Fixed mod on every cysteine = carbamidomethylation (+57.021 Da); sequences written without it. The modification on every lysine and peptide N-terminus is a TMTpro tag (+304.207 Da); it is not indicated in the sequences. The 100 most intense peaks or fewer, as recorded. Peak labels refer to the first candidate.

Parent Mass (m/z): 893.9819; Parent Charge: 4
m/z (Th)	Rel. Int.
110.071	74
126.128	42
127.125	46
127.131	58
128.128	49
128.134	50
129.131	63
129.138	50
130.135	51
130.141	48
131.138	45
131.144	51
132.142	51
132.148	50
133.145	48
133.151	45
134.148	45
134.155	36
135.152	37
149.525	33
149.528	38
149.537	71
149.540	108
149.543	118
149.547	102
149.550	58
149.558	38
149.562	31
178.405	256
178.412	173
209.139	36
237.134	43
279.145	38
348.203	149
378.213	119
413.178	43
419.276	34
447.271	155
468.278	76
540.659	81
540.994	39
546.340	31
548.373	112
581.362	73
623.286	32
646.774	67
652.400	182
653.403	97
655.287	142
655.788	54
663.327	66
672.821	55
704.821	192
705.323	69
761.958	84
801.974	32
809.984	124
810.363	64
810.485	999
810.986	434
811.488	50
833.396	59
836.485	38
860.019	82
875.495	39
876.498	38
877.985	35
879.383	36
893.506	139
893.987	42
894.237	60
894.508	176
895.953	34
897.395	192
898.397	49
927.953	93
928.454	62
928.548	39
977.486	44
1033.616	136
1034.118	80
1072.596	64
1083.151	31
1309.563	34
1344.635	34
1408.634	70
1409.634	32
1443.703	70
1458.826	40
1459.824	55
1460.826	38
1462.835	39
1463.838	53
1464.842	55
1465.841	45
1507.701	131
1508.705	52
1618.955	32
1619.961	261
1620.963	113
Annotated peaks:
mz,ion
810.485,y9++
810.986,y9++ 13C
1619.961,y9
897.395,b5
447.271,internal VPIH
348.203,internal PIH
1033.616,y13++
1507.701,b11
1620.963,y9 13C
548.373,y2
927.953,b14++
761.958,y8++
860.019,y10++
540.659,y9+++
1034.118,y13++ 13C
110.071,H immonium
1443.703,b11-CH4SO
1408.634,b10
663.327,b3
810.363,b4
129.131,reporter
928.454,b14++ 13C
894.237,prec++++ 13C
833.396,b5-CH4SO
127.131,reporter
1508.705,b11 13C
131.144,reporter
130.135,reporter
132.142,reporter
132.148,reporter
811.488,y9++ 13C2
129.138,reporter
128.134,reporter
898.397,b5 13C
128.128,reporter
130.141,reporter
133.145,reporter
127.125,reporter
131.138,reporter
133.151,reporter
134.148,reporter
977.486,b15++
237.134,internal HV
413.178,internal PSNN
893.987,prec++++
126.128,reporter
928.548,y11++
540.994,y9+++ 13C
135.152,reporter
209.139,internal HV-CO
134.155,reporter
879.383,b5-H2O
877.985,prec-CH4SO++++
1344.635,b10-CH4SO
1309.563,b9
801.974,y9-NH3++
1409.634,b10 13C
1083.151,y14++
Peptide matches:
- ENDM(+15.99)SPSNNVVPIHVPPTTENKPK | high, 99%
Elemental formula: C137[13C]21H257N35[15N]6O49S
Error: -3.9 ppm
Backbone bonds with an ion: 11 of 23
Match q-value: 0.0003
Source protein: Ras-related protein Rab-11A (RAB11A, P62491)
Position in protein: 186-209
Order taken from the database: E1-D3, P6-N9, P12-I13, P17-K22, P23-K24

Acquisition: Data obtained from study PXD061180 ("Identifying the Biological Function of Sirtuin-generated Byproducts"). Source organism: Homo sapiens. Proteolytic enzyme: trypsin. Acquired on Orbitrap Fusion Lumos with HCD.